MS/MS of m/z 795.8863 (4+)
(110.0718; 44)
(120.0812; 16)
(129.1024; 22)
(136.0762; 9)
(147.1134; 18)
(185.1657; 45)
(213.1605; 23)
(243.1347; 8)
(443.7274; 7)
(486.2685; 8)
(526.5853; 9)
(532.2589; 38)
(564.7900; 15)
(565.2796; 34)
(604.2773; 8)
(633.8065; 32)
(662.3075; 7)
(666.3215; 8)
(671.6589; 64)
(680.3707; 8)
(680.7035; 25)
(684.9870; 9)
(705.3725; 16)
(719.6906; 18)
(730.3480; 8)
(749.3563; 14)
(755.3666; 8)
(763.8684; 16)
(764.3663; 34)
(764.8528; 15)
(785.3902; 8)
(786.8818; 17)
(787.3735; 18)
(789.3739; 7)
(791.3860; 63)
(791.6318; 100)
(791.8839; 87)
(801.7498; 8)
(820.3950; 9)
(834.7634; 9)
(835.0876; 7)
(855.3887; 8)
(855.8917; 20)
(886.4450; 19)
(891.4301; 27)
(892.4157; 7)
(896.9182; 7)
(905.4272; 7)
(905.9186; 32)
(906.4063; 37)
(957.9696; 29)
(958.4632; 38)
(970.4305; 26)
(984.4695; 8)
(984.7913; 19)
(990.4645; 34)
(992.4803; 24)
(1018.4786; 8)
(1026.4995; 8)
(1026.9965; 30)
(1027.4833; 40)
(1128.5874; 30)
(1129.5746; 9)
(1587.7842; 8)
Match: LVLERC(cam)DLELETN(deam)GRDHHTADLC(cam)REK 99%
Mods: carbamidomethylation on C6, deamidation on N13 and carbamidomethylation on C23 | Formula: C130H214N42O47S2 | Precursor error: +2.3 ppm | Share of listed intensity explained: 64% | Taxon: Homo sapiens | Precursor neutral mass: 3179.516 Da | Order not fixed by the main ion series: L1-V2, L3-D7, L8-E9, G14-D16, L22-E25
Marked peaks: 147.1134 [y1 +K] | 705.3725 [y5] | 820.3950 [y6 +D] | 891.4301 [y7 +A] | 992.4803 [y8 +T] | 565.2796 [y9++ +H] | 633.8065 [y10++ +H] | 532.2589 [y13+++ +GRD] | 855.3887 [y14++ +N(deam)] | 905.9186 [y15++ +T] | 604.2773 [y15+++] | 970.4305 [y16++ +E] | 1026.9965 [y17++ +L] | 684.9870 [y17+++] | 213.1605 [b2 +LV] | 886.4450 [b7] | 443.7274 [b7++] | 1128.5874 [b9 +LE] | 564.7900 [b9++] | 957.9696 [b16++] | 1026.4995 [b17++ +H] | 730.3480 [b18+++ +H] | 129.1024 [y1-H2O] | 789.3739 [y13-NH3++] | 896.9182 [y15-H2O++] | 1018.4786 [y17-NH3++] | 785.3902 [b13-NH3++] | 185.1657 [a2] | 791.3860 [prec-H2O++++] | 791.6318 [prec-NH3++++] | 243.1347 [int LE] | 110.0718 [imm(H)] | 791.8839 [prec-NH3++++ isotope] | 958.4632 [b16++ isotope]

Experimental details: This sample is of Homo sapiens origin. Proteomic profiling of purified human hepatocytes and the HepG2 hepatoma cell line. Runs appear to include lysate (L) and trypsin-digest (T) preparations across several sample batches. Recorded for this sample: method: Q Exactive, LC-MS/MS. Dissociation method: HCD.